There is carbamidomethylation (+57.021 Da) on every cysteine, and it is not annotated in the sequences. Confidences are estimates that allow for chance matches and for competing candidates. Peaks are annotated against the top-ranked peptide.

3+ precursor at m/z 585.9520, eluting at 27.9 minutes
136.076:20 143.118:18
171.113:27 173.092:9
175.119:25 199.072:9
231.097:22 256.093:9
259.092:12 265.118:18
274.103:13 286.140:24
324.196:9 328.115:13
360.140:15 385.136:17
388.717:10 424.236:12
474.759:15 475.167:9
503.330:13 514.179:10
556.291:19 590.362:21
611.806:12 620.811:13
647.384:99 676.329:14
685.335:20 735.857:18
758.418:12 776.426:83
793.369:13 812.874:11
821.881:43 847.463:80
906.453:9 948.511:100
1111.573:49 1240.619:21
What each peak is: 948.511: y9+; 647.384: y6+; 776.426: y7+; 847.463: y8+; 1111.573: y10+; 821.881: y15++; 171.113: b2+; 175.119: y1+; 286.140: b3+; 231.097: int. TE; 590.362: y5+; 1240.619: y11+; 136.076: imm. Y; 685.335: y12++; 556.291: y10++; 735.857: y13++; 265.118: int. YT; 143.118: a2+; 360.140: int. TEE; 474.759: y9++; 676.329: y12-H2O++; 793.369: y14++; 503.330: y4+; 620.811: y11++; 274.103: int. GDT; 259.092: int. EE; 611.806: y11-H2O++; 424.236: y8++; 758.418: y7-H2O+; 812.874: y15-H2O++; 388.717: y7++; 256.093: int. GDT-H2O; 173.092: int. TA; 475.167: int. DTEE; 324.196: y6++
Potential peptides:
- LGDTEEYTAEGSSIKR - 99%
Calculated mass: 1754.8323 Da; Error: +1.1 ppm; Intensity explained: 94%

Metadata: Digestion of the proteins employed trypsin. The instrument in this experiment was Orbitrap Fusion.